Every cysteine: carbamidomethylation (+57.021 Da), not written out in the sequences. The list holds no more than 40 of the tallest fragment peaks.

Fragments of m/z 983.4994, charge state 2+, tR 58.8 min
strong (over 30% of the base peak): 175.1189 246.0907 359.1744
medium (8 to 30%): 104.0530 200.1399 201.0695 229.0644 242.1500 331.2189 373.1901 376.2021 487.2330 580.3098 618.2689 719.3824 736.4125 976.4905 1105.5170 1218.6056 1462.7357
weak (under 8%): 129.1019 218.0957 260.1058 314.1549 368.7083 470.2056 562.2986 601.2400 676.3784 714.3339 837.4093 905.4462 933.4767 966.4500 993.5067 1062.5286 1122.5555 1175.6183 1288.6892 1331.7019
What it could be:
1. MNIQMLLEAADYLERR: almost certain
Modified residues: none
Chemical formula: C84H140N24O26S2
Monoisotopic mass: 1964.9812 Da
Share of listed intensity explained: 79%
Bonds covered: 9 of 15
Observed mass: 1964.984 Da
Explained peaks: {"immonium M": 104.0530, "y1": 175.1189, "a2": 218.0957, "b2-NH3": 229.0644, "internal IQ": 242.1500, "b2": 246.0907, "internal QM": 260.1058, "y2": 331.2189, "b3": 359.1744, "internal IQM": 373.1901, "b4-NH3": 470.2056, "b4": 487.2330, "internal YLER": 562.2986, "b5-NH3": 601.2400, "b5": 618.2689, "b6-NH3": 714.3339, "y5-NH3": 719.3824, "y5": 736.4125, "y7-NH3": 905.4462, "y8-NH3": 976.4905, "y8": 993.5067, "y9-NH3": 1105.5170, "y9": 1122.5555, "y10-NH3": 1218.6056, "y11-NH3": 1331.7019, "y12-NH3": 1462.7357}

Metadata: Sample details: run type: standard. The fragments were produced by HCD. These are synthetic peptides, not a digest.